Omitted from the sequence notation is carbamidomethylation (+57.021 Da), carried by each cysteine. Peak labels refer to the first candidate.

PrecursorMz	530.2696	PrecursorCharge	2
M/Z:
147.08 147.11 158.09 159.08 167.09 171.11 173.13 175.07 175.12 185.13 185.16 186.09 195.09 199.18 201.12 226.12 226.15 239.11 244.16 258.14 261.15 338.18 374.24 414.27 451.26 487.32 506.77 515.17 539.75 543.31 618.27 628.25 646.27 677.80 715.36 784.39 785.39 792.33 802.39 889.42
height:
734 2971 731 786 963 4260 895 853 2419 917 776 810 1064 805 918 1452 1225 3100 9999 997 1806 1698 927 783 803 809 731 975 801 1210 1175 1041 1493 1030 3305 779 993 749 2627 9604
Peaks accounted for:
m/z 244.16: y(2)
m/z 889.42: y(9)
m/z 171.11: b(2)
m/z 715.36: y(7)
m/z 147.11: y(1)
m/z 802.39: y(8)
m/z 646.27: b(7)
m/z 226.15: y(2)-H2O
m/z 543.31: y(5)
m/z 618.27: a(7)
m/z 258.14: b(3)
m/z 201.12: int(IS)
m/z 173.13: int(IS-CO)
m/z 175.07: int(SS)
m/z 414.27: y(4)
m/z 784.39: y(8)-H2O
m/z 147.08: int(SS-CO)
Best hit: GISSGDEGIPK
Assignment confidence: secure
Molecular formula: C44H74N12O18 | Explained intensity: 63% | Bond coverage: 7 of 10 | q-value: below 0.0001 | Measured neutral mass: 1058.525 Da | Residues the ladder does not order: G1-I2, G5-D6, G8-I9
Apparently also in the isolation window: THVILHSNQKDENLLINK, charge 4, m/z 529.79; its peaks: b(2) 239.11, y(2) 261.15, b(3) 338.18, y(3) 374.24, b(4) 451.26, y(4) 487.32

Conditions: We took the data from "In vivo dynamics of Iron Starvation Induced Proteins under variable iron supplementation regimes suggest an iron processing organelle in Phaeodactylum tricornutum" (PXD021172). The sample comes from Phaeodactylum tricornutum. Experimental condition: material: cells. Digestion enzyme: trypsin. The data come from Q Exactive Plus.